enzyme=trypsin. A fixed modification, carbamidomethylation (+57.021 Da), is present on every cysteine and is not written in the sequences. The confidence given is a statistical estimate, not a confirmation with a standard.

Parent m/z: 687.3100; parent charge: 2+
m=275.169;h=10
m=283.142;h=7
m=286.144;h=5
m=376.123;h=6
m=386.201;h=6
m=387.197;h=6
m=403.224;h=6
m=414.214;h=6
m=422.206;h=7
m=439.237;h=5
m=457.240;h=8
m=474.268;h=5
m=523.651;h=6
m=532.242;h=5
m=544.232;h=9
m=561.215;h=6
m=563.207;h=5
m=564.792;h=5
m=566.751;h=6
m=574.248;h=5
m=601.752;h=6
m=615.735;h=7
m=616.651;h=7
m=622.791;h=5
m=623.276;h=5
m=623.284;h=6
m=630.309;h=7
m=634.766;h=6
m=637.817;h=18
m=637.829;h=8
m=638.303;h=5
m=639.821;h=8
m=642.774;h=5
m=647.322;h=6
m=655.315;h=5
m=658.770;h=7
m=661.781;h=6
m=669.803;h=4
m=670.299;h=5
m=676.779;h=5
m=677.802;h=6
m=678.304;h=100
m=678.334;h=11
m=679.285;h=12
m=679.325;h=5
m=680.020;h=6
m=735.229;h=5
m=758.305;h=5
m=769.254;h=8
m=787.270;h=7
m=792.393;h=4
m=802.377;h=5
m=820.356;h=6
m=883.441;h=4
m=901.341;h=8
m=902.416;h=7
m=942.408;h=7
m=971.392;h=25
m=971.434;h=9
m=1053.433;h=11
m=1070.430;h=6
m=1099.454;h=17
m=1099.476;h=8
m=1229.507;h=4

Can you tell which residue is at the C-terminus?
Lysine, symbol K.

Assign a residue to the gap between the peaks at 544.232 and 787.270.
Spacing 243.038 -> tyrosine (Y) with phosphorylation, residue mass 243.030.

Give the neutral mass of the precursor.
With 1.00728 as the proton mass, (m/z − 1.00728) × 2 = 1372.605 Da.

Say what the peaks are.
  275.169 y2
  403.224 y3
  474.268 y4
  622.791 y9 2+
  544.232 b4
  787.270 b5
  971.392 b7
  1099.454 b8
  386.201 y3-NH3
  457.240 y4-NH3
  942.408 y7-NH3
  769.254 b5-H2O
  387.197 a3
  678.304 prec-H2O 2+

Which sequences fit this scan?
EREEY[+79.9663]LAQQK [secure]

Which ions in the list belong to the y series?
y2, y3, y4 and y9.